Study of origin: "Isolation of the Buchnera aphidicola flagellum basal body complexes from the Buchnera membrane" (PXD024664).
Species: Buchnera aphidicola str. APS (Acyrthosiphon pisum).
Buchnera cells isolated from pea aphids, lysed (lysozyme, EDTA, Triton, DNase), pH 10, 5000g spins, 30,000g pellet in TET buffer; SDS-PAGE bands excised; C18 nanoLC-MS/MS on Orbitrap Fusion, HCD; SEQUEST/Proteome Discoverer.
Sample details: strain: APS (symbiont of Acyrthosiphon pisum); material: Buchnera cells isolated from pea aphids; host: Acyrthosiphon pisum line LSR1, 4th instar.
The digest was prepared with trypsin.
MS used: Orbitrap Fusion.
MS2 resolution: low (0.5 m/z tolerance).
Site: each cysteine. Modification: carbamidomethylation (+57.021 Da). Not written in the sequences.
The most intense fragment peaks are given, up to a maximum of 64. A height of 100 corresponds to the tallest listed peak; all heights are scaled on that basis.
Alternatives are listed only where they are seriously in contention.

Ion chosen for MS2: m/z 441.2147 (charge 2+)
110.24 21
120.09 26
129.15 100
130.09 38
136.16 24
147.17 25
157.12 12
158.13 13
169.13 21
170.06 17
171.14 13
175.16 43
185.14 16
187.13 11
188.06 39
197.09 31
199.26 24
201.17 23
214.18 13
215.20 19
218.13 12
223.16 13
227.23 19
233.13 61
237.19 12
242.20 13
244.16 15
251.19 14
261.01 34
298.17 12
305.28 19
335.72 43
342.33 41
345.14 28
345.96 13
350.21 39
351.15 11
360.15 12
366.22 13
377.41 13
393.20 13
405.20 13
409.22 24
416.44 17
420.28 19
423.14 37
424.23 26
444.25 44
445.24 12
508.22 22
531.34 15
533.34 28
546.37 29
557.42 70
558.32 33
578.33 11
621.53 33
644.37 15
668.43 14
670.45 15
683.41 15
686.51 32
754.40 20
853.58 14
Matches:
  MEIVSM(ox)R - high, 90%
Molecular formula: C35H64N10O12S2
Theoretical neutral mass: 880.4147 Da
Share of listed intensity explained: 16%
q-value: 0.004
Source protein: Small ribosomal subunit protein uS2 (rpsB, P57325)
Protein positions: 1-7
Neutral mass: 880.415 Da
Ions assigned:
157.12	y1-H2O
158.13	y1-NH3
175.16	y1
233.13	a2
261.01	b2
409.22	y3
508.22	y4
621.53	y5